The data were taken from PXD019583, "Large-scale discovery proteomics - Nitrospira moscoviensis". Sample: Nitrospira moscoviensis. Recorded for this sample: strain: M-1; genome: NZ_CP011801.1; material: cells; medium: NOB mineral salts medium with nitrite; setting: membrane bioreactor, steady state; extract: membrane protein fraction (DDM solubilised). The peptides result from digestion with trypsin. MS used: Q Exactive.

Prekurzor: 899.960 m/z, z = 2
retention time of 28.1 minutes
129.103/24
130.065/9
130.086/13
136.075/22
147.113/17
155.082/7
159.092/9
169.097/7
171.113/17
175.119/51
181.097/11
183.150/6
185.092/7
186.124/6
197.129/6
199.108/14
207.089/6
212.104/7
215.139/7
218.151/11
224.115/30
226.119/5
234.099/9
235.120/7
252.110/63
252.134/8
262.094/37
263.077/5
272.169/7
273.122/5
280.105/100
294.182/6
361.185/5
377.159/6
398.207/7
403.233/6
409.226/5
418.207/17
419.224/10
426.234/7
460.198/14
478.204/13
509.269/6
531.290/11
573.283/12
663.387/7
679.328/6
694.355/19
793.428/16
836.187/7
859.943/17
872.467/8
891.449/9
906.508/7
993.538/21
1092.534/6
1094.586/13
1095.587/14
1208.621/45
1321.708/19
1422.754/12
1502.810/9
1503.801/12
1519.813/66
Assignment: [Formyl]-NHPTINTSLVYIGADR [0.90]
Modifications: formylation on the N-terminus
Monoisotopic mass: 1797.9010 Da
Share of listed intensity explained: 71%
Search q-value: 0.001
Source protein: ATP citrate lyase, alpha subunit (aclA, A0A0K2G940)
Position in protein: 75-90
Protein's organism: Nitrospira moscoviensis
Labelled peaks:
129.103/24 ?
130.065/9 ?
130.086/13 ?
136.075/22 imm Y
147.113/17 ?
155.082/7 ?
159.092/9 ?
169.097/7 ?
171.113/17 internal IG
175.119/51 y1
181.097/11 internal PT-18
183.150/6 ?
185.092/7 ?
186.124/6 ?
197.129/6 internal TI-18
199.108/14 internal PT
207.089/6 ?
212.104/7 ?
215.139/7 internal TI
218.151/11 ?
224.115/30 ?
226.119/5 ?
234.099/9 ?
235.120/7 internal HP
252.110/63 a2
252.134/8 ?
262.094/37 b2-18
263.077/5 b2-17
272.169/7 ?
273.122/5 y2-17
280.105/100 b2
294.182/6 ?
361.185/5 y3
377.159/6 b3
398.207/7 ?
403.233/6 ?
409.226/5 ?
418.207/17 y4
419.224/10 ?
426.234/7 internal PTIN
460.198/14 b4-18
478.204/13 b4
509.269/6 ?
531.290/11 y5
573.283/12 b5-18
663.387/7 ?
679.328/6 ?
694.355/19 y6
793.428/16 y7
836.187/7 ?
859.943/17 ?
872.467/8 ?
891.449/9 precursor-17(2+)
906.508/7 y8
993.538/21 y9
1092.534/6 ?
1094.586/13 y10
1095.587/14 y10+i
1208.621/45 y11
1321.708/19 y12
1422.754/12 y13
1502.810/9 y14-17
1503.801/12 y14-17+i
1519.813/66 y14